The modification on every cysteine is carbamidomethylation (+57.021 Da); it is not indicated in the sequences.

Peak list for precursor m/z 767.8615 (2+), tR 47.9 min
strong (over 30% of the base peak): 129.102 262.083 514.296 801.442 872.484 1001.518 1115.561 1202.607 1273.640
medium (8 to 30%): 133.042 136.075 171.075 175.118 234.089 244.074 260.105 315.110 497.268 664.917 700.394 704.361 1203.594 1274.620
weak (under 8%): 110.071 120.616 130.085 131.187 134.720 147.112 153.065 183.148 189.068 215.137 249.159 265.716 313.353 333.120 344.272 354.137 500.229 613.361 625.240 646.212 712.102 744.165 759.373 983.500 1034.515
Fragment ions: 175.118 y1+ +R; 514.296 y4+ +PLE; 613.361 y5+ +V; 700.394 y6+ +S; 801.442 y7+ +T; 872.484 y8+ +A; 1001.518 y9+ +E; 1115.561 y10+ +N; 1202.607 y11+ +S; 1273.640 y12+ +A; 262.083 b2+ +CT; 333.120 b3+ +A; 497.268 y4-NH3+; 983.500 y9-H2O+; 244.074 b2-H2O+; 315.110 b3-H2O+; 646.212 b6-NH3+; 133.042 a1+; 234.089 a2+
Potential peptides: {"CTASNEATSVPLER": "near certain, 99%"}
Modifications: only the fixed ones
Theoretical neutral mass: 1533.7093 Da
Share of listed intensity explained: 66%
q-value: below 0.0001
Protein match: Ig-like domain-containing protein (MEDL_64408, A0A8S3VH54)
Organism: Mytilus edulis
Measured neutral mass: 1533.708 Da
Residues the ladder does not order: C1-T2, P11-E13

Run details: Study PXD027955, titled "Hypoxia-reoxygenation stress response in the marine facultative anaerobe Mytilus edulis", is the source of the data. Sample origin: Mytilus edulis. Recorded for this sample: material: digestive gland mitochondria; extract: phosphoprotein enrichment; treatment: normoxic control. Enzymatic digestion was performed using trypsin. These spectra were measured on Q Exactive.